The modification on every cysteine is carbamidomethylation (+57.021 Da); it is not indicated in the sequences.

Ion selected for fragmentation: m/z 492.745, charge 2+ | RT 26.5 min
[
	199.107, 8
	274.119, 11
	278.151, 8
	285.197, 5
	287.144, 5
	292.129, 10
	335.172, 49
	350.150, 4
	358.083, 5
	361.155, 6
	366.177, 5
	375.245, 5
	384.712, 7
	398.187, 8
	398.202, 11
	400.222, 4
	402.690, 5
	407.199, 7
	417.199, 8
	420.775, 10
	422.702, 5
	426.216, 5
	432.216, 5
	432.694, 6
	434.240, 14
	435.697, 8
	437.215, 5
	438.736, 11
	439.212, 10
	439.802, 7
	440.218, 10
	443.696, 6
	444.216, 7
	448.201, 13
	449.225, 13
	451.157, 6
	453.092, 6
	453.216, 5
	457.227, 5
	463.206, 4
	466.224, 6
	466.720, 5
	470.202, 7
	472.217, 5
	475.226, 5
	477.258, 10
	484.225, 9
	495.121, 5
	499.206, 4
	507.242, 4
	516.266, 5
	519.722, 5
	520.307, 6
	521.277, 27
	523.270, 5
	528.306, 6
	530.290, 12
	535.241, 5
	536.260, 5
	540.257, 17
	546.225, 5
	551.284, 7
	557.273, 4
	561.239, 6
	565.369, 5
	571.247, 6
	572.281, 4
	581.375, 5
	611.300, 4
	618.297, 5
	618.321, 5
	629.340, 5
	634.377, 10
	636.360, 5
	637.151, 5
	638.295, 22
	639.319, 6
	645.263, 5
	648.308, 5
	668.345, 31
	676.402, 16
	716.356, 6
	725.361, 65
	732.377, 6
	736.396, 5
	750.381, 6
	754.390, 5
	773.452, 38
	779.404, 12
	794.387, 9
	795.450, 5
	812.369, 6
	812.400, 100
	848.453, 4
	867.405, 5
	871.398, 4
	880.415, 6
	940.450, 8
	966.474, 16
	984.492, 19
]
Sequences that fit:
1) ATSGFSVGMK (almost certain)
PTMs: none
Theoretical neutral mass: 983.4746 Da
Matched intensity: 36%
Bonds covered: 8 of 9
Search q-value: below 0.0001
Protein's organism: Caulobacter vibrioides
Measured neutral mass: 983.475 Da
Order not fixed by the main ion series: M9-K10
Annotated peaks: 812.400 (y8), 725.361 (y7), 335.172 (y3), 668.345 (y6), 521.277 (y5), 434.240 (y4), 274.119 (internal-SGF-H2O), 292.129 (internal-SGF), 484.225 (precursor-NH3^2), 794.387 (y8-H2O), 278.151 (y2), 398.187 (y8-NH3^2), 457.227 (y9^2)

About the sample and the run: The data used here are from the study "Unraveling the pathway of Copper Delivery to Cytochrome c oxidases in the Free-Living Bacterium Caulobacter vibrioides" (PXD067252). Sampled organism(s): Caulobacter vibrioides NA1000. Experimental condition: strain: NA1000; material: whole cells. Digestion was done with trypsin. The spectra were recorded on timsTOF Pro.